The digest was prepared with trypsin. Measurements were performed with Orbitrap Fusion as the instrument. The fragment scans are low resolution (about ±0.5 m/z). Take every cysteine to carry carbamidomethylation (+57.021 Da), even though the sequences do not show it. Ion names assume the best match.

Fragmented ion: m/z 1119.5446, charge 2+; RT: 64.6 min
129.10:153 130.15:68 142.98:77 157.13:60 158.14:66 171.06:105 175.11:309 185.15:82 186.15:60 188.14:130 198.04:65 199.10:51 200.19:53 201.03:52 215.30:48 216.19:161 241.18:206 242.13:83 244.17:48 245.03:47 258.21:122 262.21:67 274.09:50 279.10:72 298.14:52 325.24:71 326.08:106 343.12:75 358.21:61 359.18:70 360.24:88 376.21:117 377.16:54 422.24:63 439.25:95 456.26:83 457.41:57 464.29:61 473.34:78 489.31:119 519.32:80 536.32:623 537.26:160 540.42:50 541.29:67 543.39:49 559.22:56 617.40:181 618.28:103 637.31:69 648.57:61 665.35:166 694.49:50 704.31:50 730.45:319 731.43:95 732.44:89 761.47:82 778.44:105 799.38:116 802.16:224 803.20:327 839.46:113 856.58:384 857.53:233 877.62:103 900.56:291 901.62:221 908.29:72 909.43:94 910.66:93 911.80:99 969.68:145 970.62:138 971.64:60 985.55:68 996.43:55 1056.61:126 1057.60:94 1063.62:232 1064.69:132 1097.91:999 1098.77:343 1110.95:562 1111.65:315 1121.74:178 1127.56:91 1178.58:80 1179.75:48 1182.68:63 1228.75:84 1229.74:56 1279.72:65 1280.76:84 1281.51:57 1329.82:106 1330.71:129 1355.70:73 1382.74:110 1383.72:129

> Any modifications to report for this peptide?
No modifications to list.

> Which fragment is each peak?
y1 +R: 175.11
y3 +GQ: 360.24
y4 +L: 473.34
y8: 799.38
y9 +G: 856.58
y10 +E: 985.55
y11 +A: 1056.61
y12 +A: 1127.56
y13 +T: 1228.75
y14 +T: 1329.82
b2 +TR: 258.21
b4 +YD: 536.32
b5 +E: 665.35
b6 +L: 778.44
b7 +M: 909.43
b9 +TT: 1111.65
b10 +A: 1182.68
b12 +AE: 1382.74
y1-H2O: 157.13
y1-NH3: 158.14
y4-NH3: 456.26
y9-NH3: 839.46
b2-NH3: 241.18
b4-NH3: 519.32
b6-NH3: 761.47
a5: 637.31
precursor-H2O²⁺: 1110.95
b4 iso1: 537.26
y9 iso1: 857.53
y11 iso1: 1057.60
y13 iso1: 1229.74

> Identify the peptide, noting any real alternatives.
TRYDELMTTAAEGPGATLGQR
Confidence in the match: near certain, 99%
Other possibilities: none in contention